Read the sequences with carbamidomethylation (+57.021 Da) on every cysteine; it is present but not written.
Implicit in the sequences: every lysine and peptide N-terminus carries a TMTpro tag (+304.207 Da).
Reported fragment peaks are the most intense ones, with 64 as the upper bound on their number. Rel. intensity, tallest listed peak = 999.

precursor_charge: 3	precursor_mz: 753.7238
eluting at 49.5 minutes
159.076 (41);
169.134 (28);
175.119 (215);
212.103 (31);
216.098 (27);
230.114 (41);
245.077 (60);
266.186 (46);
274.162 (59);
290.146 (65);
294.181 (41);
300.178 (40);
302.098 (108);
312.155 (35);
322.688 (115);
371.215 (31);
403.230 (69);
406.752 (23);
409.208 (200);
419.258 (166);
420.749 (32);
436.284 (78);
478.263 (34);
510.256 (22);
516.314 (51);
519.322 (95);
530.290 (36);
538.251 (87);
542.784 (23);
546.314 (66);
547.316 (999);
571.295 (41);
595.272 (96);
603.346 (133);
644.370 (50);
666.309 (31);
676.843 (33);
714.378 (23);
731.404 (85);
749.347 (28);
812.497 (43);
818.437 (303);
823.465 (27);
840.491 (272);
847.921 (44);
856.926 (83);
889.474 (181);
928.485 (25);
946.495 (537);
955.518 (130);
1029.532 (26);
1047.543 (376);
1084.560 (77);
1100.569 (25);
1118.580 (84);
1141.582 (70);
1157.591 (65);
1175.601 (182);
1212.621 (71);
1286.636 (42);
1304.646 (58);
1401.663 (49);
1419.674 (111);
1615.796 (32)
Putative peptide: NQPPVDEGATGASQSLLDR (99%)
Modifications: only the fixed ones
Elemental formula: C88[13C]7H156N26[15N]2O35
Calculated mass: 2258.1463 Da
Precursor error: +1.4 ppm
Bonds covered: 17 of 18
Protein match: Syndecan-1 (Sdc1, P18828)
Position in protein: 232-250
Protein's organism: Mus musculus
Interpreted peaks:
159.076 (41) <internal TG>;
169.134 (28) <?>;
175.119 (215) <y1>;
212.103 (31) <internal GAT-H2O>;
216.098 (27) <internal SQ>;
230.114 (41) <internal GAT>;
245.077 (60) <internal DE>;
266.186 (46) <?>;
274.162 (59) <?>;
290.146 (65) <y2>;
294.181 (41) <internal PPV>;
300.178 (40) <?>;
302.098 (108) <internal DEG>;
312.155 (35) <internal PVD>;
322.688 (115) <?>;
371.215 (31) <?>;
403.230 (69) <y3>;
406.752 (23) <?>;
409.208 (200) <internal PPVD>;
419.258 (166) <b1>;
420.749 (32) <?>;
436.284 (78) <?>;
478.263 (34) <?>;
510.256 (22) <?>;
516.314 (51) <y4>;
519.322 (95) <a2>;
530.290 (36) <b2-NH3>;
538.251 (87) <internal PPVDE>;
542.784 (23) <?>;
546.314 (66) <?>;
547.316 (999) <b2>;
571.295 (41) <?>;
595.272 (96) <internal PPVDEG>;
603.346 (133) <y5>;
644.370 (50) <b3>;
666.309 (31) <?>;
676.843 (33) <?>;
714.378 (23) <y6-NH3>;
731.404 (85) <y6>;
749.347 (28) <?>;
812.497 (43) <a5>;
818.437 (303) <y7>;
823.465 (27) <b5-NH3>;
840.491 (272) <b5>;
847.921 (44) <y17-H2O++>;
856.926 (83) <y17++>;
889.474 (181) <y8>;
928.485 (25) <y9-H2O>;
946.495 (537) <y9>;
955.518 (130) <b6>;
1029.532 (26) <y10-H2O>;
1047.543 (376) <y10>;
1084.560 (77) <b7>;
1100.569 (25) <y11-H2O>;
1118.580 (84) <y11>;
1141.582 (70) <b8>;
1157.591 (65) <y12-H2O>;
1175.601 (182) <y12>;
1212.621 (71) <b9>;
1286.636 (42) <y13-H2O>;
1304.646 (58) <y13>;
1401.663 (49) <y14-H2O>;
1419.674 (111) <y14>;
1615.796 (32) <y16>

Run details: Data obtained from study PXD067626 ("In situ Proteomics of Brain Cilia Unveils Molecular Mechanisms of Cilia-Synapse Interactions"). Sample species: Mus musculus. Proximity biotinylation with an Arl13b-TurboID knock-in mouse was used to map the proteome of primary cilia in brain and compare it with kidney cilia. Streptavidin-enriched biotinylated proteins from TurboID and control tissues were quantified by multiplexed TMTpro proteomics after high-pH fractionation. The sample: extract: streptavidin-enriched biotinylated proteins; fraction: fraction 2. The protein sample was treated with trypsin for digestion. The experiment used HCD for fragmentation.